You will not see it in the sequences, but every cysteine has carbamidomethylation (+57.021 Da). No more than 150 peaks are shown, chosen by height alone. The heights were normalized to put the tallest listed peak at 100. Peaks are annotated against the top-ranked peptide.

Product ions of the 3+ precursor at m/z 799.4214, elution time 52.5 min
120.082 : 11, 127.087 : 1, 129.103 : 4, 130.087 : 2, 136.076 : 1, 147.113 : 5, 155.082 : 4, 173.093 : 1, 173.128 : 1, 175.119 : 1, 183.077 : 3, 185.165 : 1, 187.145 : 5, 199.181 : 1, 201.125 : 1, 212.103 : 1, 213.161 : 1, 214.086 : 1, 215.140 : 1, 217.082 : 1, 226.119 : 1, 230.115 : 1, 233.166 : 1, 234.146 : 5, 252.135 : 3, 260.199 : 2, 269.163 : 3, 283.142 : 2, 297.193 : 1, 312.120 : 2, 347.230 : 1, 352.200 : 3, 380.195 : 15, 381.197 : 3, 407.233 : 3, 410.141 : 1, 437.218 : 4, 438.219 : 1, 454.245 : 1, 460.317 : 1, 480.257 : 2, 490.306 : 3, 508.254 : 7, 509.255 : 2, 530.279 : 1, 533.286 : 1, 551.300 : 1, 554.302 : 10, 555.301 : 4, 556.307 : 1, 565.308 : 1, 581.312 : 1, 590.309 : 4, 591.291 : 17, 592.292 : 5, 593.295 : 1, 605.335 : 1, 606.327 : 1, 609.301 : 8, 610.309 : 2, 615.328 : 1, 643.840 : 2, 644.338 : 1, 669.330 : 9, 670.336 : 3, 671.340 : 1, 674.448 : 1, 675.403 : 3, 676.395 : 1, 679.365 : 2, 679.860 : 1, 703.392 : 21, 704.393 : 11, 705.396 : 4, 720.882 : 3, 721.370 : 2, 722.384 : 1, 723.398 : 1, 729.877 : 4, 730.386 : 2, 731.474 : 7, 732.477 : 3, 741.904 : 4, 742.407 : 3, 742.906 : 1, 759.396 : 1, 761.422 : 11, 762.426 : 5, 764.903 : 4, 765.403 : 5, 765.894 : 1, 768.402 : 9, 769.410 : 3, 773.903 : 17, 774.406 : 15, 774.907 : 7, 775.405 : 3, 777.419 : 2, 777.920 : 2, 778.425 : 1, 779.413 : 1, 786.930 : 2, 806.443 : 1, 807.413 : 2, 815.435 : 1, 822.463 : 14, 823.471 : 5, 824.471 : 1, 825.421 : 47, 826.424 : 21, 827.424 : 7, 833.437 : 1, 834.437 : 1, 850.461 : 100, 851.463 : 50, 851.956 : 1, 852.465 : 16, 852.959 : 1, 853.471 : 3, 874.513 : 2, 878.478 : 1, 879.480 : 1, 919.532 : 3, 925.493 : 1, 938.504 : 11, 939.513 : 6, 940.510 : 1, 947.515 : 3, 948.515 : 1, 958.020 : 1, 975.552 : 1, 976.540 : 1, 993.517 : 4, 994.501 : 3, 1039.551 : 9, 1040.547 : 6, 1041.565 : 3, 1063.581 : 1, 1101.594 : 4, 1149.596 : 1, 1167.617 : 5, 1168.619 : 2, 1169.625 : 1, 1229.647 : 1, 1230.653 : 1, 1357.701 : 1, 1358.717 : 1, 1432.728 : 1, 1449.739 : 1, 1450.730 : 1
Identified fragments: 147.113: y_1; 260.199: y_2; 407.233: y_3; 554.302: y_4; 669.330: y_5; 768.402: y_6; 825.421: y_7; 938.504: y_8; 1039.551: y_9; 1167.617: y_11; 1449.739: y_14; 773.903: y_15^2+; 533.286: b_4; 590.309: b_5; 703.392: b_6; 352.200: b_6^2+; 850.461: b_7; 947.515: b_8; 1101.594: b_10; 551.300: b_10^2+; 1229.647: b_11; 615.328: b_11^2+; 643.840: b_12^2+; 1357.701: b_13; 679.365: b_13^2+; 729.877: b_14^2+; 129.103: y_1-18; 130.087: y_1-17; 490.306: y_4-64; 605.335: y_5-64; 761.422: y_7-64; 807.413: y_7-18; 874.513: y_8-64; 975.552: y_9-64; 1149.596: y_11-18; 1432.728: y_14-17; 741.904: y_15-64^2+; 764.903: y_15-18^2+; 833.437: b_7-17; 606.327: b_11-18^2+; 720.882: b_14-18^2+; 721.370: b_14-17^2+; 777.419: b_15-18^2+; 822.463: a_7; 127.087: int PG-28; 155.082: int PG; 173.093: int AT; 187.145: int TI-28; 212.103: int TQ-18; 215.140: int TI; 230.115: int TQ; 252.135: int PPG; 283.142: int PGQ; 380.195: int PPGQ; 410.141: int DFM[Oxidation]; 437.218: int PPGQG; 508.254: int PPGQGA; 120.082: F immonium; 381.197: int PPGQ isotope; 438.219: int PPGQG isotope; 509.255: int PPGQGA isotope; 555.301: y_4 isotope; 556.307: y_4 2nd isotope; 644.338: b_12^2+ isotope; 670.336: y_5 isotope; 671.340: y_5 2nd isotope; 704.393: b_6 isotope; 705.396: b_6 2nd isotope; 730.386: b_14^2+ isotope; 742.407: y_15-64^2+ isotope; 742.906: y_15-64^2+ 2nd isotope; 762.426: y_7-64 isotope; 765.403: y_15-18^2+ isotope; 769.410: y_6 isotope; 774.406: y_15^2+ isotope; 774.907: y_15^2+ 2nd isotope; 775.405: y_15^2+ 3rd isotope; 777.920: b_15-18^2+ isotope; 778.425: b_15-18^2+ 2nd isotope; 823.471: a_7 isotope; 824.471: a_7 2nd isotope; 826.424: y_7 isotope; 827.424: y_7 2nd isotope; 834.437: b_7-17 isotope; 851.463: b_7 isotope; 852.465: b_7 2nd isotope; 853.471: b_7 3rd isotope; 939.513: y_8 isotope; 940.510: y_8 2nd isotope; 948.515: b_8 isotope; 1040.547: y_9 isotope; 1168.619: y_11 isotope; 1169.625: y_11 2nd isotope; 1230.653: b_11 isotope; 1450.730: y_14 isotope
Interpretation: RFTQGLFPPGQGATIGVDFM[Oxidation]IK - high
Calculated monoisotopic mass: 2395.2358 Da | Precursor error: +2.7 ppm | Matched intensity: 84% | Bonds covered: 17 of 21 | Source protein: Ras-related protein Rab-30 (RAB30, Q15771) | Measured neutral mass: 2395.242 Da | Order not fixed by the main ion series: R1-Q4, P9-G10

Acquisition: The sample was prepared from Homo sapiens. Enzyme used for proteolysis: trypsin. These are HCD spectra.